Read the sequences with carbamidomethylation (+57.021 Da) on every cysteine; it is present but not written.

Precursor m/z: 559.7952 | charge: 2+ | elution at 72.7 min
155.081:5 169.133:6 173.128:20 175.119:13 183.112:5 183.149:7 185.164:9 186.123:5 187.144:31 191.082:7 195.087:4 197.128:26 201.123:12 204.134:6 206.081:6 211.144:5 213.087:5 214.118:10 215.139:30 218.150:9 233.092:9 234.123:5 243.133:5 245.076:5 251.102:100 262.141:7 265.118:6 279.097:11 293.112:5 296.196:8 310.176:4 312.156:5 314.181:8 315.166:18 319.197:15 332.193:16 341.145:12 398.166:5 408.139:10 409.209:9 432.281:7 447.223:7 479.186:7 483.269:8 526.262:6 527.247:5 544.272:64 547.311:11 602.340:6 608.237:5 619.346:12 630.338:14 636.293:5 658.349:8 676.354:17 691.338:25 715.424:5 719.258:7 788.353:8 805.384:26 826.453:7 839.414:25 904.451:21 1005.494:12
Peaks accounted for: 204.134 (y2 +GK) | 332.193 (y3 +Q) | 447.223 (y4 +D) | 544.272 (y5 +P) | 691.338 (y6 +F) | 805.384 (y7 +N) | 904.451 (y8 +V) | 1005.494 (y9 +T) | 215.139 (b2 +IT) | 186.123 (y2-H2O) | 314.181 (y3-H2O) | 315.166 (y3-NH3) | 526.262 (y5-H2O) | 527.247 (y5-NH3) | 788.353 (y7-NH3) | 197.128 (b2-H2O) | 296.196 (b3-H2O) | 187.144 (a2) | 341.145 (internal PDQ) | 398.166 (internal PDQG)
Putative peptide: ITVNFPDQGK [secure]
Modified residues: none
Chemical formula: C50H79N13O16
Theoretical neutral mass: 1117.5768 Da
Matched intensity: 42%
Backbone bonds with an ion: 8 of 9
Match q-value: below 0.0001
From protein: DUF3553 domain-containing protein (SPO1982, Q5LRY8)
Stretches of unproven order: G9-K10
Likely interfering peptide: DYYEDLTAK, 2+, precursor 559.26. Ions: 218.150 (y2) | 279.097 (b2) | 319.197 (y3) | 432.281 (y4) | 547.311 (y5) | 676.354 (y6) | 839.414 (y7)

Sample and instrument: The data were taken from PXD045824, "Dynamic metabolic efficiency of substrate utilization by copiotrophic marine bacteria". The study covers Alteromonas macleodii and Ruegeria pomeroyi DSS-3. The protease used was trypsin. The instrument used was Orbitrap Fusion.